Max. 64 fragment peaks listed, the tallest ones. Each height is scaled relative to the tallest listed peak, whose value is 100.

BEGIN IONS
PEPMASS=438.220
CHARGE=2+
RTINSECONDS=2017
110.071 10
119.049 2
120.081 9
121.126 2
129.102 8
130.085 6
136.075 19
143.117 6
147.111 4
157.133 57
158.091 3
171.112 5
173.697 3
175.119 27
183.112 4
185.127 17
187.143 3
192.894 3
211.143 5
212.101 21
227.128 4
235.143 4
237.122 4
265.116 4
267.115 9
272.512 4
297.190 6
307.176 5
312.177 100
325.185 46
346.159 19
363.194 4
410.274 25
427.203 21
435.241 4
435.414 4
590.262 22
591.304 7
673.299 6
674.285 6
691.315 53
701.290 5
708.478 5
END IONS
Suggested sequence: ALTYDHR
Chance of being right: 0.99
Modified residues: none; Stretches of unproven order: A1-L2
Explained peaks: y(1) (175.119) | y(2) (312.177) | y(3) (427.203) | y(4) (590.262) | y(5) (691.315) | y(5)++ (346.159) | b(2) (185.127) | y(1)-NH3 (158.091) | y(5)-H2O (673.299) | y(5)-NH3 (674.285) | a(2) (157.133) | TY-CO internal (237.122) | TY internal (265.116) | imm(H) (110.071) | imm(Y) (136.075)

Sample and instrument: The sample was sourced from Homo sapiens. Precursor fragmentation: HCD.